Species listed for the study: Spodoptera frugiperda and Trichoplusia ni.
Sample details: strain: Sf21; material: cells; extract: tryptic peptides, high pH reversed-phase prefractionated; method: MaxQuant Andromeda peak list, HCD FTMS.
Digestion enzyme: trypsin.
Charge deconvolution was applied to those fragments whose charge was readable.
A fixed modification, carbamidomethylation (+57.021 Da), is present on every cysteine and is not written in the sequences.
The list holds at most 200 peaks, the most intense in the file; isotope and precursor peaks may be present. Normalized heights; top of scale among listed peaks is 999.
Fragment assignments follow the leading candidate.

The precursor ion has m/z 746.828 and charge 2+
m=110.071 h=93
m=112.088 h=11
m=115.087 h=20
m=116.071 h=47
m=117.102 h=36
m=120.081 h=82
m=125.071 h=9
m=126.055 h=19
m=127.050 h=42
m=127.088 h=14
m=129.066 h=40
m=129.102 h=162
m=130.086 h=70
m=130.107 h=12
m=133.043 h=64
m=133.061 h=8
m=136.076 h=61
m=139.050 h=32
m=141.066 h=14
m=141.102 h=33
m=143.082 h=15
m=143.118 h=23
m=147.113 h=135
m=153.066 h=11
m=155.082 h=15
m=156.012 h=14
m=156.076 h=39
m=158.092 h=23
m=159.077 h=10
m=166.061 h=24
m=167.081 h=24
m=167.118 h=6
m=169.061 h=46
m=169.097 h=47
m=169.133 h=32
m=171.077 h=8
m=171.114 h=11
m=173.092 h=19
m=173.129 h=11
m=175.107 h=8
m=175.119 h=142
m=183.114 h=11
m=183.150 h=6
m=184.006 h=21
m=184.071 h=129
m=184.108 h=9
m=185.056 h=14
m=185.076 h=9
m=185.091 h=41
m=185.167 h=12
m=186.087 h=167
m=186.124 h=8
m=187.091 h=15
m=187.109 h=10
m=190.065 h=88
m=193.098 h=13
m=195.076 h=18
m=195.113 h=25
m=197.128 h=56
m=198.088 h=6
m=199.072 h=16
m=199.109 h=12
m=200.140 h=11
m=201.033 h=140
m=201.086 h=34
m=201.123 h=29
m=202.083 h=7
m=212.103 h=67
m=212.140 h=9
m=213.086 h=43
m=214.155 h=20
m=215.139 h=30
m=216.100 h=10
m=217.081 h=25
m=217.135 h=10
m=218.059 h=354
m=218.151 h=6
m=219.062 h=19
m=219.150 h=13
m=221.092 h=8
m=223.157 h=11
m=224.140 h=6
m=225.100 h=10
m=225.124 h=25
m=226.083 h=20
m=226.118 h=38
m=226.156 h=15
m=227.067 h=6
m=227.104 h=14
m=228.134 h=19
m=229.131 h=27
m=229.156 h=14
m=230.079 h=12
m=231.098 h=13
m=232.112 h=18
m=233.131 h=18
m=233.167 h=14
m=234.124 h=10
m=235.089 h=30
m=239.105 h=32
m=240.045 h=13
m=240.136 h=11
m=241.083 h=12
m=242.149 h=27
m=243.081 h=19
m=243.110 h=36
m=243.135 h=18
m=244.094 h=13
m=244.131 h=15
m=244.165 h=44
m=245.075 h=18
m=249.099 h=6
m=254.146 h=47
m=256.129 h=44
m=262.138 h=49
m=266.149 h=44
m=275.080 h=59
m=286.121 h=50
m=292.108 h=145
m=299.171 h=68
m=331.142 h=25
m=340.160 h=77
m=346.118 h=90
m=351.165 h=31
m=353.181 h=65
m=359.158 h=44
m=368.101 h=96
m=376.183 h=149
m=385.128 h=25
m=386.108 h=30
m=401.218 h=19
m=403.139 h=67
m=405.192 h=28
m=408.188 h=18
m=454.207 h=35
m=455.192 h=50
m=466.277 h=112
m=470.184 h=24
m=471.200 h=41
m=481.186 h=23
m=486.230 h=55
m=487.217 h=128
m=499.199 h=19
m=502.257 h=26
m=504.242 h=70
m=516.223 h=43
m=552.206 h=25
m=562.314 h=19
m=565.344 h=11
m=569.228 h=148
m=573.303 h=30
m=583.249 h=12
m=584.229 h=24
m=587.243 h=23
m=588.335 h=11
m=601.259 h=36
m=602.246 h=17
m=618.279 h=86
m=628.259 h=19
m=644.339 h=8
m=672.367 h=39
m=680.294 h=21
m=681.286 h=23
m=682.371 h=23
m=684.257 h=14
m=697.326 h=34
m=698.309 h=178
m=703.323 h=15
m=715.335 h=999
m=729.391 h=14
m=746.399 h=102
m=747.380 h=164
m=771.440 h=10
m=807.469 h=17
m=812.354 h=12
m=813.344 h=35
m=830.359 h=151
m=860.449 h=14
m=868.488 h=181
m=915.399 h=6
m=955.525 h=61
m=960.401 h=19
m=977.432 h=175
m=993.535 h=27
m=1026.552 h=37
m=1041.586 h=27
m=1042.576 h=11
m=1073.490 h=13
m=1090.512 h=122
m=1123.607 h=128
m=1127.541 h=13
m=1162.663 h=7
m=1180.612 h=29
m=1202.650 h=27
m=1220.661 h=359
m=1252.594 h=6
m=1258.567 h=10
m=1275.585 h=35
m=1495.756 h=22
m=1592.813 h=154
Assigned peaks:
120.081 → immonium F
129.102 → y1-H2O+
130.086 → y1-NH3+
130.107 → y1-H2O+ iso1
133.043 → immonium C(cam)
147.113 → y1+
158.092 → internal GQ-CO
184.108 → internal PN-CO
185.091 → internal DP-CO
186.087 → internal GQ
187.091 → internal GQ iso1
190.065 → a2+
202.083 → internal ND-CO
212.103 → internal PN
213.086 → internal DP
214.155 → internal QL-CO
218.059 → b2+
219.062 → b2+ iso1
230.079 → internal ND
242.149 → internal QL
243.110 → internal NQ
244.131 → y2-H2O+
262.138 → y2+
275.080 → b3+
299.171 → internal GQL
340.160 → internal PNQ
346.118 → internal CGQ
359.158 → y3-NH3+
376.183 → y3+
385.128 → b4-H2O+
386.108 → b4-NH3+
403.139 → b4+
486.230 → y4-H2O+
487.217 → y4-NH3+
499.199 → b5-NH3+
504.242 → y4+
516.223 → b5+
569.228 → internal PNQND
601.259 → y5-NH3+
618.279 → y5+
697.326 → y6-H2O+
698.309 → y6-NH3+
715.335 → y6+
812.354 → y7-H2O+
813.344 → y7-NH3+
830.359 → y7+
960.401 → y8-NH3+
977.432 → y8+
1073.490 → y9-NH3+
1090.512 → y9+
1258.567 → y11-NH3+
1275.585 → y11+
Call: GCGQLFDPNQNDK (99%)
Modifications: only the fixed ones
Explained intensity: 48%
Bonds covered: 11 of 12
Measured neutral mass: 1491.641 Da
Order not fixed by the main ion series: G1-C2